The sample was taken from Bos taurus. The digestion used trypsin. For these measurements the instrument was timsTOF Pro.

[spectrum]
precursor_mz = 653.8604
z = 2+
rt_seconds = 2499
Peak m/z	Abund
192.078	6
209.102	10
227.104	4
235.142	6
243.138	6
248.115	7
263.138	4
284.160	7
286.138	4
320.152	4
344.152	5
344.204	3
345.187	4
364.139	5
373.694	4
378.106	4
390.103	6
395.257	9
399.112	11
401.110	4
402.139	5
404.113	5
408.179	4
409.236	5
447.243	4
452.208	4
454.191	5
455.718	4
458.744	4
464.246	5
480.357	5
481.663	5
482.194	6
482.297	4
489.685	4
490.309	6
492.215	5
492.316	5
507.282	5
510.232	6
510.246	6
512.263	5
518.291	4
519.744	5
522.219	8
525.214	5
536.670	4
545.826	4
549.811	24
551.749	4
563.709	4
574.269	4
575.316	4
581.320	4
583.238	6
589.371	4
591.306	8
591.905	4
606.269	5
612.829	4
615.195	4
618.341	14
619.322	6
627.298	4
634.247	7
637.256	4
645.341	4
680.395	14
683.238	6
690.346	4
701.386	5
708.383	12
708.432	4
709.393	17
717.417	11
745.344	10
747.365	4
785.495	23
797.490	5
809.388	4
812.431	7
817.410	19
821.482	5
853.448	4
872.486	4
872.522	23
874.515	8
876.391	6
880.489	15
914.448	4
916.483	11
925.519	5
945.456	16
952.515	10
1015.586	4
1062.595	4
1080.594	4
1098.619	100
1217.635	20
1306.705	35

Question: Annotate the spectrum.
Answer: y5 = 589.37, y7 = 785.50, y8 = 872.52, y10 = 1098.62, y10 2+ = 549.81, y11 2+ = 618.34, b2 = 209.10, b8 = 817.41, b9 = 916.48, b9 2+ = 458.74, precursor-NH3 2+ = 645.34, precursor = 1306.71, int(SPV) = 284.16

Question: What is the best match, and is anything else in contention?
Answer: {"AHPESPVVVLMK": "99%"}

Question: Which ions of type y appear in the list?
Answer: y5, y7, y8, y10 and y11.

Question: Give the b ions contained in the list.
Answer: b2, b8 and b9.